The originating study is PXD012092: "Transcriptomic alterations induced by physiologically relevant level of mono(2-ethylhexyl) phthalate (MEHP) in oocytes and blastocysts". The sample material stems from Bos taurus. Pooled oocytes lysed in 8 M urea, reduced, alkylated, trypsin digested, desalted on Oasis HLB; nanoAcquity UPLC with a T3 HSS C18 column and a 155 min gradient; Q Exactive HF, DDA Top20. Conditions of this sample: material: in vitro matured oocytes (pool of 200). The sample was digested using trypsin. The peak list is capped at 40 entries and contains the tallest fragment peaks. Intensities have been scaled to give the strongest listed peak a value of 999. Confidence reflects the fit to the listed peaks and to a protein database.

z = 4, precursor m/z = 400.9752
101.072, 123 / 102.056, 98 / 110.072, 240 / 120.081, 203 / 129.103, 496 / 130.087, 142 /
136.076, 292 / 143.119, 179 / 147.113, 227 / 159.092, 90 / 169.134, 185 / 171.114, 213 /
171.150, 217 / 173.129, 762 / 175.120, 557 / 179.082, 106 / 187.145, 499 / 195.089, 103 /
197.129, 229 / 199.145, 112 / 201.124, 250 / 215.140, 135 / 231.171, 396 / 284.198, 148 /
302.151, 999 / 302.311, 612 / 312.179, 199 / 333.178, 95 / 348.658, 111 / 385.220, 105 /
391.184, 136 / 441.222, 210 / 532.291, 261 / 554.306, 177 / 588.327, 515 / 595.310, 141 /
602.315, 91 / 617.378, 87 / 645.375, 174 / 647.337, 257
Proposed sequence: TVVVHGFTLGEKGEK
Confidence: 90%
Alternatives: none found
PTMs: none | Elemental formula: C72H117N19O22 | Matched intensity: 29% | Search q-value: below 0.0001 | Taxon: Bos taurus | Residues whose order the peaks leave open: T1-V2, V3-L9, G10-K12, G13-E14
Matched peaks:
| m/z | ion |
|---|---|
| 173.13 | a2 |
| 129.10 | y1-H2O |
| 647.34 | y6 |
| 201.12 | b2 |
| 110.07 | H immonium |
| 147.11 | y1 |
| 441.22 | int VHGF |
| 120.08 | F immonium |
| 130.09 | y1-NH3 |
| 102.06 | E immonium |
| 333.18 | y3 |